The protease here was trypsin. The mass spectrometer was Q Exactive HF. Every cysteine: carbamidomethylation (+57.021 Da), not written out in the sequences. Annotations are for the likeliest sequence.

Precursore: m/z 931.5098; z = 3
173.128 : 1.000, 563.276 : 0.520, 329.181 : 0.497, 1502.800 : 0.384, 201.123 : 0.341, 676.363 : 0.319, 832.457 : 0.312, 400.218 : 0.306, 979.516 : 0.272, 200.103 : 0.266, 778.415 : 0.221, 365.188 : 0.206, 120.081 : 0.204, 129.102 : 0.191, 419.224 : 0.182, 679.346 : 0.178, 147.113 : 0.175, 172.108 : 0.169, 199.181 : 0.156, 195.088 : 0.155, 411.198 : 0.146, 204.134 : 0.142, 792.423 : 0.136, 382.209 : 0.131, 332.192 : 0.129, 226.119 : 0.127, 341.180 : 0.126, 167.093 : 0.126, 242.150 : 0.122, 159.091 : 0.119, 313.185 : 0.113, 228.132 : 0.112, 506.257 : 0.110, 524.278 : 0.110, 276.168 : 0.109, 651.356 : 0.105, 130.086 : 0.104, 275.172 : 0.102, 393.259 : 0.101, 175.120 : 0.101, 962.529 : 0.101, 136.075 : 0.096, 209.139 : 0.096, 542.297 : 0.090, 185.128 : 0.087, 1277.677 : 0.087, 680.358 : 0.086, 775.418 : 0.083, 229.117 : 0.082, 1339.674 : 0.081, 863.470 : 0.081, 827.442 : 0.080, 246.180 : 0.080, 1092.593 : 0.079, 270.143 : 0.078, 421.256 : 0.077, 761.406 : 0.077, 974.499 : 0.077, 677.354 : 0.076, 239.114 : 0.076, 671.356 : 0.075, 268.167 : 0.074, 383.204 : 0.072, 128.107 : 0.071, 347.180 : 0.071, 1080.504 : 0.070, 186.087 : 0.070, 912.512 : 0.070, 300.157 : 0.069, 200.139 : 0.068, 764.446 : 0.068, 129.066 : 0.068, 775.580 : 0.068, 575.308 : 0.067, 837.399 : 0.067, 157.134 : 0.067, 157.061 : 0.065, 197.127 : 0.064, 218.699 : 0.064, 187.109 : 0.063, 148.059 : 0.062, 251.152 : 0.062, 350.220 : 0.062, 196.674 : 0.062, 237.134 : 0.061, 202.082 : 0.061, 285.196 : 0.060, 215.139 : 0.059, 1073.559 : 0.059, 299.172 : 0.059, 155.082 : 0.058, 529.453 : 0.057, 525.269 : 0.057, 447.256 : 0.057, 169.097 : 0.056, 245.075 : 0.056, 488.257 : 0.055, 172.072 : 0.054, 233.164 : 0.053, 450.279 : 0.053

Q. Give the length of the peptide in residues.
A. 28 amino acid residues.

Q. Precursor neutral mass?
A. 2791.508 Da, i.e. (m/z − 1.00728) × 3.

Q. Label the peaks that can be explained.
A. 147.113 = y1 +K, 204.134 = y2 +G, 275.172 = y3 +A, 332.192 = y4 +G, 419.224 = y5 +S, 506.257 = y6 +S, 563.276 = y7 +G, 676.363 = y8 +I, 775.418 = y9 +V, 832.457 = y10 +G, 979.516 = y11 +F, 1092.593 = y12 +I, 1277.677 = y14 +GQ, 1502.800 = y16 +PQ, 201.123 = b2 +SI, 329.181 = b3 +Q, 400.218 = b4 +A, 129.102 = y1-H2O, 130.086 = y1-NH3, 187.109 = y2-NH3, 792.423 = y17-H2O++, 382.209 = b4-H2O, 778.415 = b15-NH3++, 173.128 = a2, 129.066 = int GA, 157.134 = int AL-CO, 172.108 = int QA-CO, 185.128 = int AL, 186.087 = int QG, 197.127 = int VP, 200.103 = int QA, 200.139 = int NI-CO, 202.082 = int SN, 209.139 = int HV-CO, 226.119 = int PQ, 228.132 = int NI, 237.134 = int HV, 242.150 = int IQ, 299.172 = int GQI, 313.185 = int IQA, 350.220 = int LHV, 411.198 = int PQGQ, 524.278 = int PQGQI, 120.081 = immonium F

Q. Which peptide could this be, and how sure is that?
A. {"SIQALSNINLHVPQGQIFGVIGSSGAGK": "99%"}

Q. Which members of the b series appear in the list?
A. b2, b3 and b4.

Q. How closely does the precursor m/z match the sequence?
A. The calculated m/z comes out at 931.5066, for an error of +3.4 ppm.

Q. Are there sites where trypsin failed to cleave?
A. It has none.

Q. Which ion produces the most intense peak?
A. What appears at m/z 173.128 is a2, namely the first 2 residues (SI), charge 1+, minus CO.